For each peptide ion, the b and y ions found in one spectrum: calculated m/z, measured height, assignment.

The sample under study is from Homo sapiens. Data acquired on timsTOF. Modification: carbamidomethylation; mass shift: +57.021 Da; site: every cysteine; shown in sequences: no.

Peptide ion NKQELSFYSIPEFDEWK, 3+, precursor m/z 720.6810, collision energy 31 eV
307.169 812 = b5++ | 424.219 610 = b7++ |
475.716 1000 = y7++ | 500.246 312 = b4 |
532.258 559 = y8++ | 549.267 428 = b9++ |
577.262 286 = y4 | 613.330 195 = b5 |
654.335 929 = b11++ | 700.362 532 = b6 |
718.856 344 = b12++ | 724.330 435 = y5 |
847.431 416 = b7 | 853.373 325 = y6 |
950.425 559 = y7 | 1010.494 701 = b8 |
1097.526 325 = b9 | 1150.542 156 = y9 |
1210.610 195 = b10

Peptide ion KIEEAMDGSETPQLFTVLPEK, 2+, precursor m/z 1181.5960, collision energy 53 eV
373.208 917 = y3 | 486.292 800 = y4 |
571.309 565 = b5 | 585.361 271 = y5 |
686.408 906 = y6 | 702.349 1000 = b6 |
817.376 824 = b7 | 833.477 765 = y7 |
961.430 506 = b9 | 1171.672 694 = y10 |
1191.520 294 = b11 | 1272.720 1000 = y11

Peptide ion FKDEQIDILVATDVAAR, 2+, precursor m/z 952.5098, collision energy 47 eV
391.198 108 = b3 | 520.240 1000 = b4 |
632.336 451 = y6 | 703.373 480 = y7 |
761.383 598 = b6 | 802.442 255 = y8 |
876.410 265 = b7 | 915.526 88 = y9 |
1143.637 931 = y11

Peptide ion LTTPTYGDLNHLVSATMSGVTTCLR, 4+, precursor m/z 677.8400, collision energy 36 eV
375.202 208 = y6++ | 448.234 467 = y3 |
549.281 458 = y4 | 563.273 383 = y10++ |
650.329 842 = y5 | 677.350 433 = b6 |
748.384 458 = y14++ | 749.397 683 = y6 |
806.419 1000 = y7 | 893.451 533 = y8 |
987.990 358 = y18++ | 1125.539 417 = y10

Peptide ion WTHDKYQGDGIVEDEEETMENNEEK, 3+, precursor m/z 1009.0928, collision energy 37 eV
288.134 417 = b2 | 566.246 528 = b9++ |
594.757 1000 = b10++ | 633.284 278 = y5 |
651.299 417 = b11++ | 691.275 556 = y11++ |
762.326 787 = y6 | 765.355 83 = b13++ |
887.389 426 = b15++ | 893.367 426 = y7 |
951.911 537 = b16++ | 994.415 194 = y8 |
1016.432 389 = b17++ | 1066.956 769 = b18++ |
1123.457 519 = y9 | 1196.997 1000 = b20++ |
1252.500 278 = y10 | 1369.572 648 = y23++ |
1381.542 241 = y11